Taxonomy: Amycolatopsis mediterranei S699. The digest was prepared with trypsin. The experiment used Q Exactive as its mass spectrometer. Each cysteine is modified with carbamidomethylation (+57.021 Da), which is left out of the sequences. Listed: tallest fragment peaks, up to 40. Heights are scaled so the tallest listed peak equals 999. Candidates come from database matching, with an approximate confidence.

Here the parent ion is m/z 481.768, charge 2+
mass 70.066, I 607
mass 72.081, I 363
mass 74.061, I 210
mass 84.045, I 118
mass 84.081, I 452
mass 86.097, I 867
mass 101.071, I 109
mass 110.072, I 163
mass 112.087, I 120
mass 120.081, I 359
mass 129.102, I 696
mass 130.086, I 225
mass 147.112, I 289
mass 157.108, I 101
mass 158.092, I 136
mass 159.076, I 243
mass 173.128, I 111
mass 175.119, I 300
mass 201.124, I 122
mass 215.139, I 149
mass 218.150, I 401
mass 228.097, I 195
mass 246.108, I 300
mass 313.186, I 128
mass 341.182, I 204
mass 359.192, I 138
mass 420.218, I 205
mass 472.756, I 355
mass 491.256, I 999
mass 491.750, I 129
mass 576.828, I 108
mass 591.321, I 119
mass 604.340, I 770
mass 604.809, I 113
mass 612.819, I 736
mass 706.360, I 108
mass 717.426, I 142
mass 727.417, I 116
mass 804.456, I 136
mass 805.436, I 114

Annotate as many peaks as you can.
175.12 [y1], 420.22 [y4], 491.26 [y5], 604.34 [y6], 717.43 [y7], 804.46 [y8], 159.08 [b2], 246.11 [b3], 359.19 [b4], 157.11 [y1-H2O], 158.09 [y1-NH3], 228.10 [b3-H2O], 341.18 [b4-H2O], 74.06 [a1], 472.76 [p-H2O^2+], 173.13 [internal-SL-CO], 201.12 [internal-SL], 86.10 [imm(L/I)], 112.09 [imm(R-NH3)]

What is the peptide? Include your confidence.
- TGSLIATSGR 99%

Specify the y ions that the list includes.
y1, y4, y5, y6, y7 and y8.